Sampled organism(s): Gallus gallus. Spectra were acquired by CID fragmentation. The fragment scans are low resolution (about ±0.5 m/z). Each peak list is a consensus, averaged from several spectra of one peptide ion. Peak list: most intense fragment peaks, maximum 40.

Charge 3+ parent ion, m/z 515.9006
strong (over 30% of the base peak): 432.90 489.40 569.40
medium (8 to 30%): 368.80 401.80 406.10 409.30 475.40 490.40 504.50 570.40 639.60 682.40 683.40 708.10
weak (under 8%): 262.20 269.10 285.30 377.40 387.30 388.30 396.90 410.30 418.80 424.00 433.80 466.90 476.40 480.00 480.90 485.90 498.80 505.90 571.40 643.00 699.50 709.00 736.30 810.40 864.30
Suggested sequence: MHHIGC(+57.02)QLC(+57.02)FSR
Estimated confidence: 99%
Residues the ladder does not order: I4-G5, S11-R12
Fragment matches: {"262.20": "y2", "409.30": "y3", "285.30": "y4 2+", "682.40": "y5", "810.40": "y6", "485.90": "y7 2+", "639.60": "y10 2+", "708.10": "y11 2+", "269.10": "b2", "406.10": "b3", "736.30": "b6", "368.80": "b6 2+", "864.30": "b7", "432.90": "b7 2+", "489.40": "b8 2+", "643.00": "b10 2+", "569.40": "b9 2+ or y4", "410.30": "y3 isotope", "683.40": "y5 isotope"}